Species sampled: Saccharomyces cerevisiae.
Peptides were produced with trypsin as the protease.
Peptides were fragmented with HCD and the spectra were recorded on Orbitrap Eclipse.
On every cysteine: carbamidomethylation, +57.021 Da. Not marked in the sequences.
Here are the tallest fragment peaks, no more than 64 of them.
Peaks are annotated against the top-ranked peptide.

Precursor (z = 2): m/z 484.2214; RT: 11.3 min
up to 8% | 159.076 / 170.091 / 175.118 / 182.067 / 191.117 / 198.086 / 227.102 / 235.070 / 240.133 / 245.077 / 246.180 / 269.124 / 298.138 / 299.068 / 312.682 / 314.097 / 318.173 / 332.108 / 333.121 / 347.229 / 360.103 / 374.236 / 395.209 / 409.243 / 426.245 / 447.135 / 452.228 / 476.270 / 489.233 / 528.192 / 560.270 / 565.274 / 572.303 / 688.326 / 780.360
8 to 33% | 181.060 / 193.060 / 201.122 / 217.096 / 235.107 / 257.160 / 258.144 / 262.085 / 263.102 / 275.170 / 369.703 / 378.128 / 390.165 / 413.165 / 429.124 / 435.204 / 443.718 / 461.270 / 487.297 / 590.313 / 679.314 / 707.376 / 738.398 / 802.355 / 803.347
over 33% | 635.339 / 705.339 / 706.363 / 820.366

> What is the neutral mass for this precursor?
That works out to 966.428 Da: (m/z − 1.00728) × 2.

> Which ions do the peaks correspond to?
820.366 → y7
705.339 → y6
235.107 → a2
461.270 → y4
263.102 → b2
275.170 → y2
590.313 → y5
258.144 → y2-NH3
257.160 → y2-H2O
802.355 → y7-H2O
378.128 → b3
314.097 → internal DES-H2O
332.108 → internal DES
374.236 → y3
572.303 → y5-H2O
447.135 → internal DDES
360.103 → internal DDE
245.077 → internal DE

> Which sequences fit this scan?
1. FDDESVQK | 0.99

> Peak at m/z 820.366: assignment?
m/z 820.366 is assigned as y7, that is, the last 7 residues (DDESVQK), charge 1+.